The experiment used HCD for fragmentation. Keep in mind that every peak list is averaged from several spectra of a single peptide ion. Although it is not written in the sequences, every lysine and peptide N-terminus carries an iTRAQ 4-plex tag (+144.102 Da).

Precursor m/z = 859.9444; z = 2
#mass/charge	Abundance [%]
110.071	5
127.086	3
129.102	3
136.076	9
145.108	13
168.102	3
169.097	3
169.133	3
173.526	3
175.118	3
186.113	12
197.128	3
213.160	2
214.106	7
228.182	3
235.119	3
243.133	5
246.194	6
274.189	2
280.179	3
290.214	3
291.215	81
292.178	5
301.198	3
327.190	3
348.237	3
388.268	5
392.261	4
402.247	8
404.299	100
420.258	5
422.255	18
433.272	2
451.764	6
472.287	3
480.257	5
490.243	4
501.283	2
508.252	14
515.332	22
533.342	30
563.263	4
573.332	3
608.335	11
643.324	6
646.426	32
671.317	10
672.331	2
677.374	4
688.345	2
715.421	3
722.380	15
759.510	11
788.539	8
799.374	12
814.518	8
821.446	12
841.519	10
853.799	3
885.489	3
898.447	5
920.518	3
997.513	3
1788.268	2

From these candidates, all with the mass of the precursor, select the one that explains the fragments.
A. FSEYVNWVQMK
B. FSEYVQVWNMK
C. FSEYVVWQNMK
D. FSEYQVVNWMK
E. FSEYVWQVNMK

FSEYQVVNWMK, listed as D.

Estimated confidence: secure, 99%
Peak annotations: immonium Y (136.076), tag ion (145.108), y1-NH3 (274.189), y1 (291.215), b1 (292.178), y2 (422.255), a3 (480.257), b3-H2O (490.243), b3 (508.252), y3 (608.335), a4 (643.324), b4 (671.317), b4 iso1 (672.331), y4 (722.380), b5 (799.374), y5 (821.446), b6 (898.447), y6 (920.518), b7 (997.513)